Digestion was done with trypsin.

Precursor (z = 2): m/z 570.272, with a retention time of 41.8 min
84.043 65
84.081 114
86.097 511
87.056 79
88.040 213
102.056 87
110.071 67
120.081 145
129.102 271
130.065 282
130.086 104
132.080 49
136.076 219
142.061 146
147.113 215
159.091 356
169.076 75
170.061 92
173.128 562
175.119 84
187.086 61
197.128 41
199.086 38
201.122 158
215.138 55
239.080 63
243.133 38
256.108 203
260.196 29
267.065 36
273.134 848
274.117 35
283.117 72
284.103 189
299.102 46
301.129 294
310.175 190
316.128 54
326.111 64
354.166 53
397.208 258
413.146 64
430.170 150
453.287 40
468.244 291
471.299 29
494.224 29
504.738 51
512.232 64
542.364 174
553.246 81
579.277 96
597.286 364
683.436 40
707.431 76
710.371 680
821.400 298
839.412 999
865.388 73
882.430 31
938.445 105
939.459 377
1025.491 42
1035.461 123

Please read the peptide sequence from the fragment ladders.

The 2+ precursor at m/z 570.272 corresponds to a neutral mass of 1138.529 Da.

y ladder, read from the C-terminal end, beginning with water plus a proton (19.018):
y1 147.113: +128.095 = K
y2 310.175: +163.062 = Y
y3 397.208: +87.033 = S
y4 468.244: +71.036 = A
y5 597.286: +129.042 = E
y6 710.371: +113.085 = L/I
y7 839.412: +129.041 = E
y8 1025.491: +186.079 = W
MH+ - last y ion: 114.05 = N

b series | from N-terminus | start H+ (1.007):
b2 301.129: +300.122 = a gap that fits H + Y, or N + W (order open)
b3 430.170: +129.041 = E

Peptide: NWEIEASYK | calculated mass: 1138.529 Da. Note that the steps do not separate L from I.

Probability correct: 99%
Fragment ions:
ion	m/z
y7	839.412
a2	273.134
y6	710.371
Imm-L/I	86.097
y5	597.286
Imm-W	159.091
y7-H2O	821.400
b2	301.129
y4	468.244
y1-H2O	129.102
y3	397.208
Imm-Y	136.076
y1	147.113
y2	310.175
b2-NH3	284.103
b3	430.170
Imm-K-NH3	84.081
y1-NH3	130.086
y5-H2O	579.277
Imm-E	102.056
a1	87.056
b2-H2O	283.117
Imm-E-H2O	84.043
b3-NH3	413.146
internal EI-CO	215.138
internal WE	316.128
y8-NH3++	504.738
y8	1025.491
internal EI	243.133